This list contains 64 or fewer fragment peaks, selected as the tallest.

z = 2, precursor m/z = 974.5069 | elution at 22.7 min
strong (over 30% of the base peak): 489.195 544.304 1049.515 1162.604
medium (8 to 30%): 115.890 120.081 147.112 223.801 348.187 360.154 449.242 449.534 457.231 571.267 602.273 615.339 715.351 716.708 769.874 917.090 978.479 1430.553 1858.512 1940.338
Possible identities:
- LAPDFEILADTFAPVSNK	90%
Precursor mass error: +0.2 ppm | Explained intensity: 68% | Cleavages seen: 7 of 17 | Protein match: Protein disulfide-isomerase 1 (pdi1, Q86IA3) | Order not shown by the fragments: L1-I7, D10-F12, P14-V15, S16-N17
Peak identities:
  544.304 y5
  1162.604 y11
  489.195 internal-PDFE
  1049.515 y10
  360.154 internal-PDF
  348.187 y3
  602.273 internal-PDFEI
  978.479 y9
  615.339 y6
  147.112 y1
  120.081 imm. F

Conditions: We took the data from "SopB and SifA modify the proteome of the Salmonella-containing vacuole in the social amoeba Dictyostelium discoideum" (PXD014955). Species listed for the study: Dictyostelium discoideum and Salmonella enterica subsp. enterica serovar Typhimurium str. 14028S. Experimental condition: fraction: gel slice 2. Digested with trypsin. For these measurements the instrument was Q Exactive and fragmentation was done by HCD.